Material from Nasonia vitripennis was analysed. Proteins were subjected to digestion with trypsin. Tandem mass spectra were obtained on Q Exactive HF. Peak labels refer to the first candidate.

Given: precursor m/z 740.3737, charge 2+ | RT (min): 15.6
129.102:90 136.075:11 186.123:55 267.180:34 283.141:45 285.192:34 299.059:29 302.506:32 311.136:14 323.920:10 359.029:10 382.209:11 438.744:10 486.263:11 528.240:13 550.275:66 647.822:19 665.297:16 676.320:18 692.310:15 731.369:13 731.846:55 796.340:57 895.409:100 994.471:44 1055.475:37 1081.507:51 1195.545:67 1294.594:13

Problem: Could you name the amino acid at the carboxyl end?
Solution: Residue: lysine (K).

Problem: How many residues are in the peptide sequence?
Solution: A total of 13 residues.

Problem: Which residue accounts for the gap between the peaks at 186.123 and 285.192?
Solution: The residue matching the gap of 99.069 is valine (V), residue mass 99.068.

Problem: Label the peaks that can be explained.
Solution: y4 at 550.275 | y5 +D at 665.297 | y6 +M at 796.340 | y7 +V at 895.409 | y8 +V at 994.471 | y9 +S at 1081.507 | y10 +N at 1195.545 | y11^2 +V at 647.822 | b2 +GK at 186.123 | b3 +V at 285.192 | b5 +NS at 486.263 | y1-H2O at 129.102 | b3-H2O at 267.180 | b4-NH3 at 382.209 | parent-H2O^2 at 731.369 | parent-NH3^2 at 731.846

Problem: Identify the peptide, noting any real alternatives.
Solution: GKVNSVVMDSC[+57.0215]RK
Assignment confidence: confident, 99%

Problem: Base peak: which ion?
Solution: The ion y7 accounts for m/z 895.409: the last 7 residues (VMDSCRK), charge 1+.

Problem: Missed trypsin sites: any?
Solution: 2, on the C-terminal side of K2 and R12.

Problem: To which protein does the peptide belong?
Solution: Adenylyl cyclase-associated protein (A0A7M7QVC2), residues 1019 to 1031 (shared; other genes: 2).